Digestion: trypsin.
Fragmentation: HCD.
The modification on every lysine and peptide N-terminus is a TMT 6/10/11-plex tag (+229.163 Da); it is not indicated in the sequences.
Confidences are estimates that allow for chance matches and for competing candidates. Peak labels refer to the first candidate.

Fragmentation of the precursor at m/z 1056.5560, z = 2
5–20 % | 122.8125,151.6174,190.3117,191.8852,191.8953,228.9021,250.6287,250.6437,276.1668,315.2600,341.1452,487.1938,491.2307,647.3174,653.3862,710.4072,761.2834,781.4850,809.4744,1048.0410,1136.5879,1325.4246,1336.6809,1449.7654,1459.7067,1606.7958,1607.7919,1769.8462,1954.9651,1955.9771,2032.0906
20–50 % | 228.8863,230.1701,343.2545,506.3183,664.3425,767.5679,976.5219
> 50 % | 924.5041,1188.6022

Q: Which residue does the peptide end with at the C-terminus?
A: R (arginine).

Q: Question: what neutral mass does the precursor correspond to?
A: The neutral mass is 2111.097 Da, from (m/z − 1.00728) × 2.

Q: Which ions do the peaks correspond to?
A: 276.1668: y2 | 664.3425: y6 | 976.5219: y9 | 1188.6022: y11 | 1459.7067: y14 | 1606.7958: y15 | 1769.8462: y16 | 343.2545: b1 | 506.3183: b2 | 653.3862: b3 | 710.4072: b4 | 809.4744: b5 | 924.5041: b6 | 1136.5879: b8 | 647.3174: y6-NH3 | 315.2600: a1 | 781.4850: a5 | 1048.0410: precursor-NH3²⁺ | 341.1452: internal-PDQ | 230.1701: tag ion | 1607.7919: y15 isotope

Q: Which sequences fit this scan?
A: LYFGVDPDQAIPSFGTR
Reliability: 99%

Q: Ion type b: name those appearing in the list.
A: b1, b2, b3, b4, b5, b6 and b8.

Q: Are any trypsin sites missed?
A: No missed sites.